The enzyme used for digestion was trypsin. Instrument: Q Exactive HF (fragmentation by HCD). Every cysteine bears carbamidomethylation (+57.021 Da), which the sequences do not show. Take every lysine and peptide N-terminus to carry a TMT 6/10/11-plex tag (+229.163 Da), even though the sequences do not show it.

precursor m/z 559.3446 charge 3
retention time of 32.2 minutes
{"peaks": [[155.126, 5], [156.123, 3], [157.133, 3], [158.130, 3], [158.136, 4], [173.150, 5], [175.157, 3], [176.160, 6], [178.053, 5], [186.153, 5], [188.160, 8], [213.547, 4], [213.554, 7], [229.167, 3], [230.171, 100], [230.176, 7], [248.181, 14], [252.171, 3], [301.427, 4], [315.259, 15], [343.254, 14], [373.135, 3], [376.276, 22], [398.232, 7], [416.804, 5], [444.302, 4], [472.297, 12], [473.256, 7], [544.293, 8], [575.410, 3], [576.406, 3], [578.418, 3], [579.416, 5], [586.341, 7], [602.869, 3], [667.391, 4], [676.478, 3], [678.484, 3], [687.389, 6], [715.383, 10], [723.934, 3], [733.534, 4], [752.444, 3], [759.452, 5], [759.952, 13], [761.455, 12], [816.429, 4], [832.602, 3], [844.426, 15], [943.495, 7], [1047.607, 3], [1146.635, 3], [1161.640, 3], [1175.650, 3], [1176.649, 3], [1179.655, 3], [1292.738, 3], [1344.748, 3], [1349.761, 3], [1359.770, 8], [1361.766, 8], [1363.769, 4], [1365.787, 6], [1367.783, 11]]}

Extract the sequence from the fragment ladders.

For the precursor at m/z 559.3446 in charge state 3+, the neutral mass is 1675.012 Da.

y series, C-terminal residue first, counted from water plus a proton (19.018):
y1 376.276: +357.258 = K(+229.16)
y2 733.534: +357.258 = K(+229.16)
y3 832.602: +99.068 = V
From: last y ion; to: whole peptide (MH+); difference: 843.42 = an unassigned stretch

From a start of one proton (1.007), the b ions read from the N-terminal end:
b1 343.254: +342.247 = L/I with the terminal +229.16
b2 472.297: +129.043 = E
b3 586.341: +114.044 = N
b4 715.383: +129.042 = E
b5 844.426: +129.043 = E
b6 943.495: +99.069 = V
Subtracting water and the last b ion from MH+: 714.51 = a mass that would fit K(+229.16) + K(+229.16)

Peptide match IENEEVKK; calc. mass 1675.012 Da. These steps cannot tell L from I.

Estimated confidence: secure
Ion assignments: 230.171 -> tag ion | 315.259 -> a1+ | 343.254 -> b1+ | 373.135 -> internal ENE | 376.276 -> y1+ | 416.804 -> y3++ | 444.302 -> a2+ | 472.297 -> b2+ | 586.341 -> b3+ | 602.869 -> y6++ | 667.391 -> y7++ | 687.389 -> a4+ | 715.383 -> b4+ | 733.534 -> y2+ | 816.429 -> a5+ | 832.602 -> y3+ | 844.426 -> b5+ | 943.495 -> b6+